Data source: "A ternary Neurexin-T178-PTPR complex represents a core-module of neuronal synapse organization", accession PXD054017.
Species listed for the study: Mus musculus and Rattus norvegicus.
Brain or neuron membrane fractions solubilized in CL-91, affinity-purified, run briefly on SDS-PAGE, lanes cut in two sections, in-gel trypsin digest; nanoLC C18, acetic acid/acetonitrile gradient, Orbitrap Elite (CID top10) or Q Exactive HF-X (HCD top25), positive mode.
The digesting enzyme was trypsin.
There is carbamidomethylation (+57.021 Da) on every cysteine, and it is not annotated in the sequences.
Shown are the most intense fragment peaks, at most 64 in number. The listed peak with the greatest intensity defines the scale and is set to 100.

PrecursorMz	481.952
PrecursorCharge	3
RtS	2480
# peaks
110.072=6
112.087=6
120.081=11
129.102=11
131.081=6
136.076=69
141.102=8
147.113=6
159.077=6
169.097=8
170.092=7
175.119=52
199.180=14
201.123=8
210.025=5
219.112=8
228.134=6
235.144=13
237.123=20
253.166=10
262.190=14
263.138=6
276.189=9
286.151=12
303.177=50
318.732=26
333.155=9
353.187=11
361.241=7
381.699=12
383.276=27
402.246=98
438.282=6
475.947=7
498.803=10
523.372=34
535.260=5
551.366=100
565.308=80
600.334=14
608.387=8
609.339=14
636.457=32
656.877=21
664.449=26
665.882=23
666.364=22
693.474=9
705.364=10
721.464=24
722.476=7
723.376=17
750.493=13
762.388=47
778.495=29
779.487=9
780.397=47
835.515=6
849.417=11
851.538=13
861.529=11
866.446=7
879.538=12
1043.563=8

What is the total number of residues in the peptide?
13 residues long.

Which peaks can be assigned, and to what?
175.12 y1 +R | 303.18 y2 +Q | 402.25 y3 +V | 565.31 y4 +Y | 666.36 y5 +T | 723.38 y6 +G | 780.40 y7 +G | 609.34 y11²⁺ | 665.88 y12²⁺ +L | 383.28 b3 +LLR | 551.37 b5 +PA | 276.19 b5²⁺ | 664.45 b6 +L | 721.46 b7 +G | 361.24 b7²⁺ | 778.50 b8 +G | 879.54 b9 +T | 286.15 y2-NH3 | 705.36 y6-H2O | 353.19 y6-H2O²⁺ | 762.39 y7-H2O | 381.70 y7-H2O²⁺ | 1043.56 y10-H2O | 600.33 y11-H2O²⁺ | 656.88 y12-H2O²⁺ | 861.53 b9-H2O | 199.18 a2 | 523.37 a5 | 636.46 a6 | 693.47 a7 | 750.49 a8 | 475.95 prec-H2O³⁺ | 131.08 int. GT-CO | 141.10 int. PA-CO | 159.08 int. GT | 169.10 int. PA | 228.13 int. VQ | 235.14 int. YV-CO | 263.14 int. YV | 438.28 int. LRPA | 112.09 imm. R-NH3 | 136.08 imm. Y

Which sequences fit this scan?
LLRPALGGTYVQR, almost certain